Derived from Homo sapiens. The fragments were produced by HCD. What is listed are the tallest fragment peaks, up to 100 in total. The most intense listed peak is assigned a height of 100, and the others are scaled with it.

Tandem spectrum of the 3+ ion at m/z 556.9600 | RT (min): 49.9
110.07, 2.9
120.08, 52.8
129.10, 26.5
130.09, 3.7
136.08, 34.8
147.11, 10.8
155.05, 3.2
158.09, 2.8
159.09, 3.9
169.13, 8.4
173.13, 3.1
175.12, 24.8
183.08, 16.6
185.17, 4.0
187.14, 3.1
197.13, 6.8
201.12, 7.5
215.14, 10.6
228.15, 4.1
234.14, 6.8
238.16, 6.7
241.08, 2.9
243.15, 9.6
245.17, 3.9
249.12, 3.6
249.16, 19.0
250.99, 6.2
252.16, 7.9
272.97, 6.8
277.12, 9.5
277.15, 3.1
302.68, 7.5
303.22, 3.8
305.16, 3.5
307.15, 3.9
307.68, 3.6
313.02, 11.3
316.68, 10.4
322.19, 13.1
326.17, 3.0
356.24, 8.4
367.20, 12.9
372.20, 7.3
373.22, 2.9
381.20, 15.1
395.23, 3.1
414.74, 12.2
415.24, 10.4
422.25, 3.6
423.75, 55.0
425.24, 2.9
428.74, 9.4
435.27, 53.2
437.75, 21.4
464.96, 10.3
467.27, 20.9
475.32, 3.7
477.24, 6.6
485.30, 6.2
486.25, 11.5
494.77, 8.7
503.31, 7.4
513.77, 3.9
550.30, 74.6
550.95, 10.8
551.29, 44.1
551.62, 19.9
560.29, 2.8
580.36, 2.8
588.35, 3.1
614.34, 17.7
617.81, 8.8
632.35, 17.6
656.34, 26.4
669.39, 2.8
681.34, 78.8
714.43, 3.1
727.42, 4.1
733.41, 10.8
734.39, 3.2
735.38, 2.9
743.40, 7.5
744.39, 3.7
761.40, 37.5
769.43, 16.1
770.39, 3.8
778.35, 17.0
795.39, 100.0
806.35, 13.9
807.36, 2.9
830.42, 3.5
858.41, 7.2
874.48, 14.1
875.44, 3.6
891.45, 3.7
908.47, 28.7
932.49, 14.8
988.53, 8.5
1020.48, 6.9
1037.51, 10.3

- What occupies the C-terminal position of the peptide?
  That is arginine (R).

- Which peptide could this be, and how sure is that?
  1. RAKFEELNMDLFR | 99%

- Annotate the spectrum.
  y1: 175.12
y2: 322.19
y3: 435.27
y4: 550.30
y5: 681.34
y6: 795.39
y7: 908.47
y8: 1037.51
b2: 228.15
b3: 356.24
b4: 503.31
b4^2: 252.16
b5: 632.35
b5^2: 316.68
b6: 761.40
b6^2: 381.20
b7: 874.48
b7^2: 437.75
b8: 988.53
b8^2: 494.77
b9^2: 560.29
b10^2: 617.81
y1-17: 158.09
y2-17: 305.16
y6-17: 778.35
y7-17: 891.45
y8-17: 1020.48
b4-18: 485.30
b4-18^2: 243.15
b5-18: 614.34
b5-18^2: 307.68
b6-18: 743.40
b6-18^2: 372.20
b7-18^2: 428.74
b8-17^2: 486.25
a4: 475.32
a6: 733.41
precursor-18^3: 550.95
internal FE-28: 249.12
internal FE: 277.12
F immonium: 120.08

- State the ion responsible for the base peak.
  The peak at m/z 795.39 is the ion y6, which here means the last 6 residues (NMDLFR), charge 1+.